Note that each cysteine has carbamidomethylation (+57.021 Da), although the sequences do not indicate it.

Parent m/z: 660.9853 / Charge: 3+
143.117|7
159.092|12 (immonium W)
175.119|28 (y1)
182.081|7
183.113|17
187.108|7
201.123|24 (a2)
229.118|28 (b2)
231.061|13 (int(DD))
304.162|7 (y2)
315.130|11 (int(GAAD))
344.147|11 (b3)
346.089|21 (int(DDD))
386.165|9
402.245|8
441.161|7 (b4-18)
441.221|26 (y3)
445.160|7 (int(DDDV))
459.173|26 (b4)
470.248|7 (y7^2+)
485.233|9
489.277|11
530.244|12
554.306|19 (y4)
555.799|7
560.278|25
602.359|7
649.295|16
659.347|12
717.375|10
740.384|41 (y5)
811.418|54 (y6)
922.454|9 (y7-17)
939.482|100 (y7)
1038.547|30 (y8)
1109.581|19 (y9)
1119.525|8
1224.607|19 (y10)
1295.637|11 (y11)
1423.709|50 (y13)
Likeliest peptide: LDDDVGAADAVQAWLHER (confidence 99%)
Formula: C85H129N25O30
Monoisotopic mass: 1979.9337 Da
Precursor error: +0.2 ppm
Protein match: Transcriptional antiactivator ExsD (exsD, Q9I321)
Order taken from the database: L1-D2, G6-A7

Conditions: The biological material was derived from Pseudomonas aeruginosa BWHPSA046. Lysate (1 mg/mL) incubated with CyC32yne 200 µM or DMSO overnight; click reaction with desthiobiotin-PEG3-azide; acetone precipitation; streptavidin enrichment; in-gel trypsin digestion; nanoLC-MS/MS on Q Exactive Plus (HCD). Conditions of this sample: strain: PAO1; material: total cell lysate; extract: streptavidin enrichment of desthiobiotin-clicked proteins. Enzymatic digestion was performed using trypsin. Acquired on Q Exactive Plus. Processing: isotope clusters collapsed and converted to charge 1; other peaks left as measured.